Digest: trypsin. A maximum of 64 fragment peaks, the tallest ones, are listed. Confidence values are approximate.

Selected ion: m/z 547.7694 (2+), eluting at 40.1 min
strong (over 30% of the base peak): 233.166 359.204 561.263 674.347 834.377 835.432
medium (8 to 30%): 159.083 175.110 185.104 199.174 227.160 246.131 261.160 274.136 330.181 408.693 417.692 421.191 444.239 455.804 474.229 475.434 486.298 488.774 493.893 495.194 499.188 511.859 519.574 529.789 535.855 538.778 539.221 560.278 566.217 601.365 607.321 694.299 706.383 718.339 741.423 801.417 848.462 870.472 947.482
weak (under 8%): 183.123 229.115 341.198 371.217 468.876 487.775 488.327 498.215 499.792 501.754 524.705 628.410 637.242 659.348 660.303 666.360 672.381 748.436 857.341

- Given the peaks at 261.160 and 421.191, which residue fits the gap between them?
  It works out to 160.031, which fits cysteine (C) with carbamidomethylation (residue mass 160.031).

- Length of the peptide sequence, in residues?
  9 residues.

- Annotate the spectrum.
  359.204 is y3, 474.229 is y4, 561.263 is y5, 674.347 is y6, 834.377 is y7, 417.692 is y7 2+, 261.160 is b2, 421.191 is b3, 233.166 is a2

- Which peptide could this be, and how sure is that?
  FLC(+57.02)LSDPSR
Confidence: 99%

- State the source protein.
  Uncharacterized protein (TGME49_223080, S8FBB5), residues 882 to 890.

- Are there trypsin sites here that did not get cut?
  It has none.

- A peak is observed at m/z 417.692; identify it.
  What appears at m/z 417.692 is y7 2+, namely the last 7 residues (CLSDPSR), charge 2+.

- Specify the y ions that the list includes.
  y3, y4, y5, y6 and y7.